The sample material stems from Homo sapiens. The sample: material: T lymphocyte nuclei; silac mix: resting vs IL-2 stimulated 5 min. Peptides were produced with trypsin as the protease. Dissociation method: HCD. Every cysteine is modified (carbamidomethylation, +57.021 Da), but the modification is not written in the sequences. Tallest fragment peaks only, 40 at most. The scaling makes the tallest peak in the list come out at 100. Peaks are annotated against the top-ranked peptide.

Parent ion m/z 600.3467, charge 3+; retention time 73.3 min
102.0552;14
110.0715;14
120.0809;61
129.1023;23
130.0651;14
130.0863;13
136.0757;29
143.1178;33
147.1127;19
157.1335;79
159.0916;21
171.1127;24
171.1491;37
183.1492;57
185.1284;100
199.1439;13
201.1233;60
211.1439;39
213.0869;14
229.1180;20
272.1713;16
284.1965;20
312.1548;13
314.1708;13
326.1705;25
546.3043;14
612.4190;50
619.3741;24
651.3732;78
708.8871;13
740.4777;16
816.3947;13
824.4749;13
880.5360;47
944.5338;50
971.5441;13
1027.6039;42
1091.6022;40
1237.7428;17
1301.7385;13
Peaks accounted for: {"b_2": 185.1284, "a_2": 157.1335, "y_11²⁺": 651.3732, "immonium F": 120.0809, "internal-PL-CO": 183.1492, "y_8": 944.5338, "y_5": 612.4190, "y_8-CH4SO": 880.5360, "y_9-CH4SO": 1027.6039, "y_9": 1091.6022, "internal-PL": 211.1439, "internal-VV-CO": 171.1491, "internal-AV-CO": 143.1178, "internal-DPL": 326.1705, "internal-AV": 171.1127, "y_11-CH4SO²⁺": 619.3741, "y_1-H2O": 129.1023, "b_3": 284.1965, "y_1": 147.1127, "y_11-CH4SO": 1237.7428, "y_6": 740.4777, "internal-DP": 213.0869, "y_9²⁺": 546.3043, "y_12²⁺": 708.8871, "y_11": 1301.7385, "y_1-NH3": 130.0863, "internal-VV": 199.1439, "internal-VVD": 314.1708, "internal-VDP": 312.1548}
Peptide: LAVVDPLFGM[Oxidation]QPIRVK
Certainty: 99%
Competing matches: none
Modifications: oxidation on M10
Elemental formula: C83H139N21O21S
Theoretical neutral mass: 1798.0175 Da
Precursor error: +0.4 ppm
Backbone bonds with an ion: 9 of 15
Organism: Homo sapiens